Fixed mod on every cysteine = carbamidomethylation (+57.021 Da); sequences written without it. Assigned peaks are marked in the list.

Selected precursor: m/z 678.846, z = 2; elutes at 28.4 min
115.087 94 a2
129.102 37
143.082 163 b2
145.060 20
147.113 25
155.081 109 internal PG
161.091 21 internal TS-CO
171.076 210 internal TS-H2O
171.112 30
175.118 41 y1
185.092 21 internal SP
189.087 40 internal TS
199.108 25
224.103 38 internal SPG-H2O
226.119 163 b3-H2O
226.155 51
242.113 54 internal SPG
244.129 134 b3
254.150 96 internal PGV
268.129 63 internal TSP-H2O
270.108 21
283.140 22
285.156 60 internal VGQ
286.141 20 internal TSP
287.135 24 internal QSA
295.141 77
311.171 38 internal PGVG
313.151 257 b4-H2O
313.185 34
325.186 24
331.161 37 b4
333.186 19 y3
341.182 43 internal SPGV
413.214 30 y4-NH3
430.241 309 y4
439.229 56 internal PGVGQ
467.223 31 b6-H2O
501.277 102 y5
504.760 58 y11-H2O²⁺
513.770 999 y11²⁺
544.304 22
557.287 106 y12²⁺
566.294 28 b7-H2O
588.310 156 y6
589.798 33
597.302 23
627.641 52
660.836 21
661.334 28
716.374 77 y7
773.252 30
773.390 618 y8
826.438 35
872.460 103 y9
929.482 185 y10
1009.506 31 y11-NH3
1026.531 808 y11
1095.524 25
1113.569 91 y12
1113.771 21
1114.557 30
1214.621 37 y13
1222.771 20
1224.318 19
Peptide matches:
1. AATSPGVGQSAPGTR, almost certain
Formula: C55H93N19O21; Monoisotopic mass: 1355.6793 Da; Backbone bonds with an ion: 12 of 14; From protein: Protein Jade-1 (Jade1, Q6ZPI0); Residues: 701-715; Stretches of unproven order: G13-T14

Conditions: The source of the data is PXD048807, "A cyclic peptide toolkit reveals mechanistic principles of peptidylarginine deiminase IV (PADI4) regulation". The sample comes from Mus musculus. Sample details: strain: E14 mouse embryonic stem cells; material: cell lysate; genotype: stable expression of human PADI4; extract: cyclic peptide pull-down. Protease: trypsin. Instrument used: Q Exactive. Fragmentation used: HCD.